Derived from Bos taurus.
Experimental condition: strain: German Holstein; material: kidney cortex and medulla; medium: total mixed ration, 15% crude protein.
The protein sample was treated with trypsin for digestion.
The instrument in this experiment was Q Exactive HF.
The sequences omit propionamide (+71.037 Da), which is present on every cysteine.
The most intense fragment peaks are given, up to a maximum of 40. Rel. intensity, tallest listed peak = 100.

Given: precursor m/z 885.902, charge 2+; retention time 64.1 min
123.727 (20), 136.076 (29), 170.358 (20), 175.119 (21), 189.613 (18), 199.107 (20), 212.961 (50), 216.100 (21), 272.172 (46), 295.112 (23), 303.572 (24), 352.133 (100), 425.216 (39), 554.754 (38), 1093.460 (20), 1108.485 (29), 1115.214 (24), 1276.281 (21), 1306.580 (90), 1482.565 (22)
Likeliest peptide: YMGLPTPEDNLDSYR (fairly confident, 90%)
Modified residues: none
Chemical formula: C77H115N19O27S
Explained intensity: 58%
Bonds covered: 6 of 14
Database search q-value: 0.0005
Measured neutral mass: 1769.789 Da
Order not fixed by the main ion series: Y1-M2, P5-T6, P7-D12, S13-Y14
Ion assignments:
- y1, 175.12
- y3, 425.22
- y9, 1108.49
- y9++, 554.75
- y11, 1306.58
- b2, 295.11
- b3, 352.13
- int. PT, 199.11
- Y immonium, 136.08